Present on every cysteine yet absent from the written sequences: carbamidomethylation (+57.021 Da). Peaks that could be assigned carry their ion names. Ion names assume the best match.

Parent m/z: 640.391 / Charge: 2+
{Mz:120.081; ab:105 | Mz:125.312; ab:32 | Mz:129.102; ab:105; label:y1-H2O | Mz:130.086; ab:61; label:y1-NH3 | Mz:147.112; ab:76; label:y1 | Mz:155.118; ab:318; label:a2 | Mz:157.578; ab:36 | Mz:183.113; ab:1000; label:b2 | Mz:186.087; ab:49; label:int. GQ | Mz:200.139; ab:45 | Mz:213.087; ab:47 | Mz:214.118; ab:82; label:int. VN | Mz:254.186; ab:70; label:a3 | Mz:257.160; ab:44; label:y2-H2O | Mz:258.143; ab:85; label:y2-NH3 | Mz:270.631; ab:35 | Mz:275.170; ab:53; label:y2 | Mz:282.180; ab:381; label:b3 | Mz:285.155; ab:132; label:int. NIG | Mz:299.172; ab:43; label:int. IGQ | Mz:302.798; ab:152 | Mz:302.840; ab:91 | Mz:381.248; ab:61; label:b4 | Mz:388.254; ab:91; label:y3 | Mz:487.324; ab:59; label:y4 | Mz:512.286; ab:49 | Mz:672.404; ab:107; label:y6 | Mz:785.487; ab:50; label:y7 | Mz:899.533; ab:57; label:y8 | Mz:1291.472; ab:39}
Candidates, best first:
* (+26)-VGVVNIGQVLQK | 90%
Mods: an acetaldehyde adduct on the N-terminus
Monoisotopic mass: 1278.7660 Da
Matched intensity: 82%
Backbone bonds with an ion: 9 of 11
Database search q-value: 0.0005
Order taken from the database: V1-G2, G7-Q8

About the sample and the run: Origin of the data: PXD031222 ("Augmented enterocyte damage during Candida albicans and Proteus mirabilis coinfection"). The study's record names Candida albicans and Proteus mirabilis HI4320. Conditions of this sample: strain: HI4320; medium: KBM cell culture medium; treatment: none (unconditioned medium); time: 5 h. Proteolysis was carried out with trypsin. MS used: Q Exactive HF.